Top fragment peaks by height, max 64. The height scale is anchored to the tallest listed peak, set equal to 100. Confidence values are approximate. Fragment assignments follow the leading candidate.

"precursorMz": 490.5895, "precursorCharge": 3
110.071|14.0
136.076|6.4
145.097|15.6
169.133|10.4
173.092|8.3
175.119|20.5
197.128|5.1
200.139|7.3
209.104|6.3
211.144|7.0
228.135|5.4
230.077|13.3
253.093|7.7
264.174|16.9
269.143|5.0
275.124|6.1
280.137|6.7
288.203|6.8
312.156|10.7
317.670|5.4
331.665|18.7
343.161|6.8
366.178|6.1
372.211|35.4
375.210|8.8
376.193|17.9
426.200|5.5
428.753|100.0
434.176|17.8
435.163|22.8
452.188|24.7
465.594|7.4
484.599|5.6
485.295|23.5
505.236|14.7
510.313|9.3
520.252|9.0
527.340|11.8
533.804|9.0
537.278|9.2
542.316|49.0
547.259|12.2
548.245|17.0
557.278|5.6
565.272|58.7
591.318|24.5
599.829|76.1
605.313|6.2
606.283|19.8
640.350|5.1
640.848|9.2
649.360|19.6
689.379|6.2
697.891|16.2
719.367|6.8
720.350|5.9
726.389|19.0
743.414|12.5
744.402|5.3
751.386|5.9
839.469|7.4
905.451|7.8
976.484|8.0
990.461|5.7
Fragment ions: {"175.12": "y1", "606.28": "y6", "376.19": "y4", "145.10": "a2", "505.24": "y5", "110.07": "imm H", "173.09": "b2", "976.48": "y9", "905.45": "y8", "719.37": "y7", "751.39": "b7", "557.28": "y10++"}
Best match: TAIAHAWLTEGSGR, probability 0.99
Calculated monoisotopic mass: 1468.7423 Da
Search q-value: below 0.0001
Source protein: Small ribosomal subunit protein uS9 (rpsI, B2URH5)
Position in protein: 15-28
Protein's organism: Akkermansia muciniphila

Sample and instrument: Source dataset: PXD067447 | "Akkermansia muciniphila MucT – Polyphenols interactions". This one is from Akkermansia muciniphila ATCC BAA-835. Experimental condition: strain: MucT (ATCC BAA-835); material: cells; medium: basal medium; treatment: vehicle control; time: 21 h. Protease used: trypsin. The fragmentation method was HCD, and the measurements were made on Orbitrap Exploris 480.